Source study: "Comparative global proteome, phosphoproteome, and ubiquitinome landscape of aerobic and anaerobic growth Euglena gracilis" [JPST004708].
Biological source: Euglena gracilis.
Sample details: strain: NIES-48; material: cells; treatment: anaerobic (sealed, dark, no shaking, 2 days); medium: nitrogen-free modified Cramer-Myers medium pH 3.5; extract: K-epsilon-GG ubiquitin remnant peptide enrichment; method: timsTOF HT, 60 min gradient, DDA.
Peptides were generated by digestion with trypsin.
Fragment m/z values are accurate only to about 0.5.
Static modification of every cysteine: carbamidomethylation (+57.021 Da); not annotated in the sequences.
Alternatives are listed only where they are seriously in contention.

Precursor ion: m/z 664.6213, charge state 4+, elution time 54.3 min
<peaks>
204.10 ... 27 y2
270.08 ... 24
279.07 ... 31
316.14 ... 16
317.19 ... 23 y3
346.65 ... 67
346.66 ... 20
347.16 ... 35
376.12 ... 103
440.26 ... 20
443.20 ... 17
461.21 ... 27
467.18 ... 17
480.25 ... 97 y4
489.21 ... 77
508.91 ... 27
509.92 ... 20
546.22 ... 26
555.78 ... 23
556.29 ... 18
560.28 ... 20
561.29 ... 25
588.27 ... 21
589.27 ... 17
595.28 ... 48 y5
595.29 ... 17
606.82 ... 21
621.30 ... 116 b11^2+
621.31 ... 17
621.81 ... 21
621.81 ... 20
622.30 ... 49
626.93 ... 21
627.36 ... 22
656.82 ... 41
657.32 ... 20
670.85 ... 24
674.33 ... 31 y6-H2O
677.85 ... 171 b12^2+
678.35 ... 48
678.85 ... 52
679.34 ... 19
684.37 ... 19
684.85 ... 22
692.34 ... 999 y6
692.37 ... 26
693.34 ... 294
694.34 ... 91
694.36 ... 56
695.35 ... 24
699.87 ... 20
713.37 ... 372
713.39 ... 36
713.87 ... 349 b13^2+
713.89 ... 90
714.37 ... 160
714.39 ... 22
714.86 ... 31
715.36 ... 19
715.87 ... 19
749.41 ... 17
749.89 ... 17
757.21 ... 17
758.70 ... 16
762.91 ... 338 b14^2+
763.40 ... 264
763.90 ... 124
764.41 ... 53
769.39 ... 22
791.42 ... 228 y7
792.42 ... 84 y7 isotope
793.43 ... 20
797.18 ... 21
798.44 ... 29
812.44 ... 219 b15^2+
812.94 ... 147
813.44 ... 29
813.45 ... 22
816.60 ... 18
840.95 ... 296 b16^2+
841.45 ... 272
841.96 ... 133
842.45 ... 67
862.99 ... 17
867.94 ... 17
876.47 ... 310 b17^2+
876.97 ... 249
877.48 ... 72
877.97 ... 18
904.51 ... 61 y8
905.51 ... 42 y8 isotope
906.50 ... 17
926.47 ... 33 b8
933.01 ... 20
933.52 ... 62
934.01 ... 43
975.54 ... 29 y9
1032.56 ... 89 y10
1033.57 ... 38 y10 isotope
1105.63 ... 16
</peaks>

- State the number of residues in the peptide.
  Number of residues: 25.

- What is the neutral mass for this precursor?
  Take the m/z, subtract 1.00728, multiply what remains by 4, and you get 2654.456 Da.

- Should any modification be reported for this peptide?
  No modifications to list.

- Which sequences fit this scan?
  IAEVYHGRLAMLAVVGALVPDYLGK
Match confidence: confident, 99%

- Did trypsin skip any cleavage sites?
  Number missed: 1, directly after R8.

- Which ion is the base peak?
  m/z: 692.34 | Ion: y6 | Description: the last 6 residues (PDYLGK), charge 1+

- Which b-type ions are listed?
  b8, b11, b12, b13, b14, b15, b16 and b17.